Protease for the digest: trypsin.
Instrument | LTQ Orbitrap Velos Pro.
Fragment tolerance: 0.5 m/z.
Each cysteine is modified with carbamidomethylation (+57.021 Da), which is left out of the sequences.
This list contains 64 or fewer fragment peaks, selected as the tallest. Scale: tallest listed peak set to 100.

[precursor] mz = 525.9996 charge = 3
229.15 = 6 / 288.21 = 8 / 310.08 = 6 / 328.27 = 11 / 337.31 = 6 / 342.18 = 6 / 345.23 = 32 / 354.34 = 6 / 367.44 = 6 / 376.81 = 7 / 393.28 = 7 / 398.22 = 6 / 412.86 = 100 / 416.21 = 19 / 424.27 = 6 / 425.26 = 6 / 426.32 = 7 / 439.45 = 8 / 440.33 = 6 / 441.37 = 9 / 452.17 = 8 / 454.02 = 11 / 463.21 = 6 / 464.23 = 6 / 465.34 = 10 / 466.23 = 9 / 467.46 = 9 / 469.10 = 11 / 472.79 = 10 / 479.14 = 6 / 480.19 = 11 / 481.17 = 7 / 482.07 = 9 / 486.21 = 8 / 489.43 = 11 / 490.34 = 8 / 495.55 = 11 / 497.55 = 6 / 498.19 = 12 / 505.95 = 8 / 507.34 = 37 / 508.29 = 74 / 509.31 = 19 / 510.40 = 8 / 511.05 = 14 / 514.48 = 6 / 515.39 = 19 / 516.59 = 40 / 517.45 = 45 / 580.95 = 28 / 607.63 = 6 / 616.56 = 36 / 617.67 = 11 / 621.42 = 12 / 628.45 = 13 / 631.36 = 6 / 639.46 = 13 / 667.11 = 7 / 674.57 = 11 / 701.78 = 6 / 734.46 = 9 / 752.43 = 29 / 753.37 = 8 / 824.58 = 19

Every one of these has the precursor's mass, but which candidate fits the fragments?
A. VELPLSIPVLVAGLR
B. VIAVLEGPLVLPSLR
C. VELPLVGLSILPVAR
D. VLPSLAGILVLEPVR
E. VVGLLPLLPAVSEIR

Best fit: A

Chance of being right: 0.99
Fragment ions: 288.21 [y2], 345.23 [y3], 416.21 [y4], 515.39 [y5], 628.45 [y6], 824.58 [y8], 412.86 [y8²⁺], 674.57 [y13²⁺], 229.15 [b2], 342.18 [b3], 639.46 [b6], 752.43 [b7], 376.81 [b7²⁺], 425.26 [b8²⁺], 580.95 [b11²⁺], 616.56 [b12²⁺], 328.27 [y3-NH3], 621.42 [b6-H2O], 734.46 [b7-H2O], 753.37 [b7 M+1]